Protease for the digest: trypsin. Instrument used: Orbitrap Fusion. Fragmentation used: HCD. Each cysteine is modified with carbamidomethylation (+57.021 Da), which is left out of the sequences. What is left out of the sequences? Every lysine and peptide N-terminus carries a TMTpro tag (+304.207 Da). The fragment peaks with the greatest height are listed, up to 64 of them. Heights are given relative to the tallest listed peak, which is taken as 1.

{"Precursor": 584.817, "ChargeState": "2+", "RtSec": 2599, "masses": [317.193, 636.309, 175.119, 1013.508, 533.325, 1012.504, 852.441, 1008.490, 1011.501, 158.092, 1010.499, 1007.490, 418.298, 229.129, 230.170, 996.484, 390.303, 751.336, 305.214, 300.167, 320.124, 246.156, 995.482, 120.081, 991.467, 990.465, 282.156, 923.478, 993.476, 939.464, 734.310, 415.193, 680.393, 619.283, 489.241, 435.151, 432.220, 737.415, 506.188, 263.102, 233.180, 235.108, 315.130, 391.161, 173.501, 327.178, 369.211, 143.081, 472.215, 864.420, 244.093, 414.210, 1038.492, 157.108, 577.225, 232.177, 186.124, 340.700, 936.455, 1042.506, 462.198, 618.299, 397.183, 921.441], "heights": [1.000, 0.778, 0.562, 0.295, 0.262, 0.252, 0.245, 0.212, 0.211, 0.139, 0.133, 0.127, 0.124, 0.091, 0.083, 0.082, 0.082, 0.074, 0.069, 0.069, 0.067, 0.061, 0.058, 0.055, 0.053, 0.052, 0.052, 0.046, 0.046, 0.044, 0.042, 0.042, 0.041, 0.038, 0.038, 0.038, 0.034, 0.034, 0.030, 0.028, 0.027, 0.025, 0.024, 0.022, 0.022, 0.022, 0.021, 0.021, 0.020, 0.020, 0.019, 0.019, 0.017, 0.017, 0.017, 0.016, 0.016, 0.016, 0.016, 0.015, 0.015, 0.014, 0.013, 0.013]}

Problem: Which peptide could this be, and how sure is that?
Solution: IDFGDAAR
Certainty: high

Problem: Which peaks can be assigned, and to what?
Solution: 175.119 -> y1; 246.156 -> y2; 317.193 -> y3; 432.220 -> y4; 489.241 -> y5; 636.309 -> y6; 751.336 -> y7; 418.298 -> b1; 533.325 -> b2; 680.393 -> b3; 737.415 -> b4; 852.441 -> b5; 923.478 -> b6; 157.108 -> y1-18; 158.092 -> y1-17; 229.129 -> y2-17; 300.167 -> y3-17; 414.210 -> y4-18; 415.193 -> y4-17; 472.215 -> y5-17; 618.299 -> y6-18; 619.283 -> y6-17; 734.310 -> y7-17; 390.303 -> a1; 143.081 -> int AA; 235.108 -> int DF-28; 244.093 -> int GDA; 263.102 -> int DF; 315.130 -> int GDAA; 320.124 -> int DFG; 391.161 -> int FGDA; 435.151 -> int DFGD; 120.081 -> imm F; 305.214 -> cleaved tag

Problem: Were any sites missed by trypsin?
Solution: Zero missed sites.